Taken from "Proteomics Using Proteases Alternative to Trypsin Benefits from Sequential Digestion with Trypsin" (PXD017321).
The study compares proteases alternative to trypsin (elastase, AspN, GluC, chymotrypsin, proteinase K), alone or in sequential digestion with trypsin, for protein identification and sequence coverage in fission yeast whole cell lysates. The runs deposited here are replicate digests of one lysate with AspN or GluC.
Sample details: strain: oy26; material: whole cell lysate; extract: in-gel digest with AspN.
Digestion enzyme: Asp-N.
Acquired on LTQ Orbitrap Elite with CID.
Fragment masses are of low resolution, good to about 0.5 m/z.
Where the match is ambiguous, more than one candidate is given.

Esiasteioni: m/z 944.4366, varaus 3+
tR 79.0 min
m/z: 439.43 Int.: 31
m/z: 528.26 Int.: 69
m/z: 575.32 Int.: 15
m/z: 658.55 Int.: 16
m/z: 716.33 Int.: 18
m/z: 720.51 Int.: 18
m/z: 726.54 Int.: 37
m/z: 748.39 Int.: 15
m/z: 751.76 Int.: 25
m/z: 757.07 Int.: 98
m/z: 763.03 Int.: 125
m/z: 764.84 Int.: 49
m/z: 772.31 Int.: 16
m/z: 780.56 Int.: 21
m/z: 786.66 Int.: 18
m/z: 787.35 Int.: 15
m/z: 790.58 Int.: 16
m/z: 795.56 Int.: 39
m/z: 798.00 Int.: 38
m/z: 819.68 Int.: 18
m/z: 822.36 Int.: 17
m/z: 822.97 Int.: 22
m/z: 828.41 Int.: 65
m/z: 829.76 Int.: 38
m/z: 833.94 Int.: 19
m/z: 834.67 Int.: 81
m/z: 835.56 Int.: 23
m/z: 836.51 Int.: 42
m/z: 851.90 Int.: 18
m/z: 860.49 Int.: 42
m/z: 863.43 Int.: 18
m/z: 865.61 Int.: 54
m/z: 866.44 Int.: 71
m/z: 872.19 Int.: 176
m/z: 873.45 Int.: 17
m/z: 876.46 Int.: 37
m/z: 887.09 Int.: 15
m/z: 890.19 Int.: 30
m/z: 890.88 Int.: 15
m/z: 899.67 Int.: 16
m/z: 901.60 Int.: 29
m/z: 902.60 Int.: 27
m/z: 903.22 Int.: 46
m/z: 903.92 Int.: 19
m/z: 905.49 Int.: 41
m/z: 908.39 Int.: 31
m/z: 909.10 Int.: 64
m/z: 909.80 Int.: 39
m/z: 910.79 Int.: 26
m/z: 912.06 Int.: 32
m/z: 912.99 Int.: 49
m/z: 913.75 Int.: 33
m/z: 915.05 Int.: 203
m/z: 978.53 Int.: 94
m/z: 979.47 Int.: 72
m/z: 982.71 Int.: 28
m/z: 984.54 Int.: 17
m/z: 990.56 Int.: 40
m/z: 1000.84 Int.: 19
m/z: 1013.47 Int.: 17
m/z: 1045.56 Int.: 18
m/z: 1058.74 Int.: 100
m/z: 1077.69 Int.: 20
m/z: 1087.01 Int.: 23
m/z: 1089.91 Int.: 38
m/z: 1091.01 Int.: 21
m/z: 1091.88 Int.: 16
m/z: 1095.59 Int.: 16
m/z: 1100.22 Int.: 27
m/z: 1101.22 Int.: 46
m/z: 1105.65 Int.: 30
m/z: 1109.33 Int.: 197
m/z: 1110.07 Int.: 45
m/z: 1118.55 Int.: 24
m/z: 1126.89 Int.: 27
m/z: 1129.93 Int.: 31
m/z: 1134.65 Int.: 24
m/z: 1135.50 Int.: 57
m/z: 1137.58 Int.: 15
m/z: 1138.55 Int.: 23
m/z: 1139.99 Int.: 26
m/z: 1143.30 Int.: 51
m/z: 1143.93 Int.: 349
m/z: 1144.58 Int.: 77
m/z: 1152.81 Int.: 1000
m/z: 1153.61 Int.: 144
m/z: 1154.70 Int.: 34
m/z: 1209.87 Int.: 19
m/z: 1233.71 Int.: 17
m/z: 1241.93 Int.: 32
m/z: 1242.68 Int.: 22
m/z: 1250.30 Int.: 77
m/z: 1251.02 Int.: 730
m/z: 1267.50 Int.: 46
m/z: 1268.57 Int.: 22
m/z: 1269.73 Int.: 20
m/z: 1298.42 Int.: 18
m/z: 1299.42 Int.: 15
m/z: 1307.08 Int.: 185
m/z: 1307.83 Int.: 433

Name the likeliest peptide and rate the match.
DGQLC(+57.02)YKC(+57.02)NQPGHIAVNC(+57.02)TSPVIEA
How sure: 99%

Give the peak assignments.
y5 = 528.26, y8 = 876.46, y9 = 990.56, b10 = 1267.50, b14(2+) = 836.51, b15(2+) = 872.19, b17(2+) = 978.53, b18(2+) = 1058.74, b19(2+) = 1109.33, b20(2+) = 1152.81, b22(2+) = 1251.02, b23(2+) = 1307.08, b24(3+) = 915.05, b20-H2O(3+) or b20-NH3(3+) = 763.03, b20-H2O(2+) or b20-NH3(2+) = 1143.93, b10 M+1 = 1268.57

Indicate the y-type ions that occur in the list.
y5, y8 and y9.

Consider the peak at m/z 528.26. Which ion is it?
m/z 528.26 is assigned as y5, that is, the last 5 residues (PVIEA), charge 1+.

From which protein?
Cellular nucleic acid-binding protein homolog (byr3, P36627), residues 155 to 179.

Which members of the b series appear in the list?
b10, b14, b15, b17, b18, b19, b20, b22, b23 and b24.